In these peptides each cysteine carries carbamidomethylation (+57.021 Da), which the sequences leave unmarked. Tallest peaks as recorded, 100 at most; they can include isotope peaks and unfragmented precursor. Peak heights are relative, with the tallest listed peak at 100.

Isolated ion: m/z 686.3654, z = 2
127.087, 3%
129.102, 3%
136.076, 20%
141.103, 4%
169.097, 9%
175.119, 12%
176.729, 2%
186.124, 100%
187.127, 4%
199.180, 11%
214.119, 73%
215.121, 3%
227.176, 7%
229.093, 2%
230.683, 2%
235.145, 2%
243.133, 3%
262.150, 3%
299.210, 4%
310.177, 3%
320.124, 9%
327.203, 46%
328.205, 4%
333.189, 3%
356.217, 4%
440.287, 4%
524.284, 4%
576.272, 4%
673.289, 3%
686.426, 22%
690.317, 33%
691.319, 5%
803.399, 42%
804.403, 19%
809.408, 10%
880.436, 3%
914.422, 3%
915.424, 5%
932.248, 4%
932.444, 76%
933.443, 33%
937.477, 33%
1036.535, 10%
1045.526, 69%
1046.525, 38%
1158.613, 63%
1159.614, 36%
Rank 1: NVLLEINNEASR - almost certain
Chemical formula: C57H98N18O21
Share of listed intensity explained: 83%
Backbone bonds with an ion: 9 of 11
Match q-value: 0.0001
Measured neutral mass: 1370.716 Da
Residues whose order the peaks leave open: N1-V2, N8-E9
Assignments:
175.119: y1 +R
262.150: y2 +S
333.189: y3 +A
576.272: y5 +NE
690.317: y6 +N
803.399: y7 +I
932.444: y8 +E
1045.526: y9 +L
1158.613: y10 +L
214.119: b2 +NV
327.203: b3 +L
440.287: b4 +L
673.289: y6-NH3
915.424: y8-NH3
310.177: b3-NH3
186.124: a2
299.210: a3
199.180: int LL-CO
227.176: int LL
229.093: int NN
243.133: int LE
356.217: int LLE
187.127: a2 isotope
215.121: b2 isotope
328.205: b3 isotope
691.319: y6 isotope
804.403: y7 isotope
933.443: y8 isotope
1046.525: y9 isotope
1159.614: y10 isotope

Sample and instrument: Enzyme used for proteolysis: trypsin. MS used: Q Exactive.